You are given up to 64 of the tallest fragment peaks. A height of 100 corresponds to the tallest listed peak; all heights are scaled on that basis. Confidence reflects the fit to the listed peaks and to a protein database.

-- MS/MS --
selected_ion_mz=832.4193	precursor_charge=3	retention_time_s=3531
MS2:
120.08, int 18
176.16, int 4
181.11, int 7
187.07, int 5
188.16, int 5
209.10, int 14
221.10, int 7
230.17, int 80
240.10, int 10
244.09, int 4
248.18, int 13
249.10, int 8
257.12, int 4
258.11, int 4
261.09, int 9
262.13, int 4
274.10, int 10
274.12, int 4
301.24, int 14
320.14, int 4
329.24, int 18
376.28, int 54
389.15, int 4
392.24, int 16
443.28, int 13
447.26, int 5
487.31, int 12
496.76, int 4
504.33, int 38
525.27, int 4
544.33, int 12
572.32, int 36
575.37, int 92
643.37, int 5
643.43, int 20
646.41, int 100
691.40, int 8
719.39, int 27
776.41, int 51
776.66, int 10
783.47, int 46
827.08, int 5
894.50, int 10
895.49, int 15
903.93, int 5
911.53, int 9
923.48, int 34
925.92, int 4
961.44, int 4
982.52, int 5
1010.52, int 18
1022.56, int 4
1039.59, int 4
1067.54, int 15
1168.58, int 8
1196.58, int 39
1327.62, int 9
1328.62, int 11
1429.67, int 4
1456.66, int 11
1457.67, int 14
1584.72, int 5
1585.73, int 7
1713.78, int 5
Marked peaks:
- y1, 376.28
- y2, 504.33
- y3, 575.37
- y4, 646.41
- y5, 783.47
- y5++, 392.24
- y6, 911.53
- y7, 1039.59
- b1, 329.24
- b2, 443.28
- b3, 572.32
- b4, 719.39
- b5, 776.41
- b6, 923.48
- b7, 1010.52
- b8, 1067.54
- b9, 1196.58
- b10, 1327.62
- b11, 1456.66
- b12, 1584.72
- y2-NH3, 487.31
- y6-NH3, 894.50
- y7-NH3, 1022.56
- a1, 301.24
- a3, 544.33
- a4, 691.40
- a6, 895.49
- a7, 982.52
- a9, 1168.58
- int. HA-CO, 181.11
- int. GE, 187.07
- int. HA, 209.10
- int. EQ-H2O, 240.10
- int. NE, 244.09
- int. QQ, 257.12
- int. EQ, 258.11
- int. EM, 261.09
- int. SGE, 274.10
- int. MEQ, 389.15
- imm F, 120.08
- cleaved tag, 230.17
- b10 iso1, 1328.62
- b11 iso1, 1457.67
- b12 iso1, 1585.73
Proposed peptides:
1) [+229.1629]-VNEFGFSGEMEQQHAAQK[+229.1629]: confident
Modifications: a TMT 6/10/11-plex tag on the N-terminus and a TMT 6/10/11-plex tag on K18; Error: +1.8 ppm; Share of listed intensity explained: 88%; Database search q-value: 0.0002; Organism: Drosophila melanogaster; Observed mass: 2494.236 Da

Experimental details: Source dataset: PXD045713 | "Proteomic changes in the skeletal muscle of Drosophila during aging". Sample from Drosophila melanogaster. Sample conditions: run type: fraction series; strain: w1118; material: thorax (skeletal muscle), male; mixed conditions: age 1 week and 8 weeks; fraction: 14. Enzymatic digestion was performed using trypsin. For these measurements the instrument was Orbitrap Fusion and fragmentation was done by HCD.